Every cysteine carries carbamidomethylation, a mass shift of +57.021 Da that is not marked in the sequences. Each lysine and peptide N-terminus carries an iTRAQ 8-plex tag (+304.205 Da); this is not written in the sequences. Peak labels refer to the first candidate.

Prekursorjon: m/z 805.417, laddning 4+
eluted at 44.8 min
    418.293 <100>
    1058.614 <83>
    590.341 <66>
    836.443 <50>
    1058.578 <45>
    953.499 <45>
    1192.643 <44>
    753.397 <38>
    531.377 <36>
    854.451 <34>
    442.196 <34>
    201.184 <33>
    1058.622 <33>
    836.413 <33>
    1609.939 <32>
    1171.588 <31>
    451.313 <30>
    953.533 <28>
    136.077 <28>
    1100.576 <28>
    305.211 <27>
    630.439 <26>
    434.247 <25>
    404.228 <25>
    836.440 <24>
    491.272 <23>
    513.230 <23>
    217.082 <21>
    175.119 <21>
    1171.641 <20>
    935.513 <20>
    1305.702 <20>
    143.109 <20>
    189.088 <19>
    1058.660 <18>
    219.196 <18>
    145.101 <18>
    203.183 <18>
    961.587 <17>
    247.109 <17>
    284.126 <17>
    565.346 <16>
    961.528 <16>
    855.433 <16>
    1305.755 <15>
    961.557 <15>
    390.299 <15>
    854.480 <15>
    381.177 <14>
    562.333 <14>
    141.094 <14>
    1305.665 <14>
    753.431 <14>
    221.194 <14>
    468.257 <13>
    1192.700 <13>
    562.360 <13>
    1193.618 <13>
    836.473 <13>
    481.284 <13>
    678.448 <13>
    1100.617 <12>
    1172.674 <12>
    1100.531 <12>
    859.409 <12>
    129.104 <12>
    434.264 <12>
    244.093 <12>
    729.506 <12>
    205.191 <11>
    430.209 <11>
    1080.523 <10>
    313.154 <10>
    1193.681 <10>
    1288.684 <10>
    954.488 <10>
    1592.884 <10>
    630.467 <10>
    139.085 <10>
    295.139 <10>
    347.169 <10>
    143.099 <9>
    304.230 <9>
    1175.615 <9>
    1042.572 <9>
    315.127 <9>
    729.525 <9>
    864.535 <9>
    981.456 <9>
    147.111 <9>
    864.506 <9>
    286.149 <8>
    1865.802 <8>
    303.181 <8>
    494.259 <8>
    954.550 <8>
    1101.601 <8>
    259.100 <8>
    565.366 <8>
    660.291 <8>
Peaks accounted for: 136.08: imm. Y, 284.13: internal-PGE, 305.21: intact tag, 315.13: internal-NEA, 347.17: internal-AFQ, 381.18: internal-PPGE, 434.26: b(1), 451.31: y(1), 481.28: y(6)²⁺, 491.27: b(2), 494.26: internal-PPGEL, 513.23: internal-PTNEA, 562.36: a(3), 565.37: y(2), 590.34: b(3), 678.45: y(3), 753.40: b(4), 836.44: b(5)-H2O, 854.45: b(5), 864.51: y(5), 935.51: b(6)-H2O, 953.53: b(6), 961.56: y(6), 1058.61: y(7), 1100.58: b(7), 1171.64: b(8)
Candidates, best first: {"EGVYTVFAPTNEAFQAMPPGELNK": "99%"}
PTMs: only the fixed ones | Elemental formula: C132[13C]14H224N34[15N]2O43S | Cleavages seen: 14 of 23 | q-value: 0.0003 | Protein: Transforming growth factor-beta-induced protein ig-h3 (TGFBI, A0ABI7XWC1) | Residues: 534-557 | Precursor neutral mass: 3217.639 Da | Stretches of unproven order: P9-M17, G20-E21

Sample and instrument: Sample from Felis catus. Sample conditions: time: 7 days post-infection. Enzymatic digestion was performed using trypsin. The data come from TripleTOF 5600.